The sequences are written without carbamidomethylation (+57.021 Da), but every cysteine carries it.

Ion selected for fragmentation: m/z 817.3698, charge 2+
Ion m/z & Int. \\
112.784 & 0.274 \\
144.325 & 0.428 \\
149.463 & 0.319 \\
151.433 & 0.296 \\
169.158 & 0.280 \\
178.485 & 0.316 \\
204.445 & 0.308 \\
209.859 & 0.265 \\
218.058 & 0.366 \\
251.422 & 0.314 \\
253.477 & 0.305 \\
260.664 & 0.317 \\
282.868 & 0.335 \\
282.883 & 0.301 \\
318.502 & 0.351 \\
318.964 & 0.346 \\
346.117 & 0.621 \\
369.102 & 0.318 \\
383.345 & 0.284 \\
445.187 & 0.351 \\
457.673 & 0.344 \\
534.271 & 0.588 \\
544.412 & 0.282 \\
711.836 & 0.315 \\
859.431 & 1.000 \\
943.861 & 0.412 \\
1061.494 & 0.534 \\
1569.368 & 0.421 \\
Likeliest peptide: GCQVQSDPIDQCVK
P(correct): 90%
Mass error: +0.9 ppm
Explained intensity: 33%
Bond coverage: 6 of 13
Protein match: Cyanocobalamin reductase / alkylcobalamin dealkylase (MMACHC, A0A671VB24)
Location: 74-87
Neutral mass: 1632.725 Da
Residues the ladder does not order: G1-C2, S6-D7, P8-D10, Q11-K14
Explained peaks:
mz,ion
534.271,y4
859.431,y7 +PID
1061.494,y9 +SD
218.058,b2 +GC
346.117,b3 +Q
445.187,b4 +V

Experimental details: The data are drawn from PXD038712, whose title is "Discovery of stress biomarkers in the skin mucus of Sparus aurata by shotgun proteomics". Sampled organism(s): Sparus aurata. Conditions of this sample: material: skin mucus; treatment: hypoxia. The protease here was trypsin. Spectra were acquired on Q Exactive.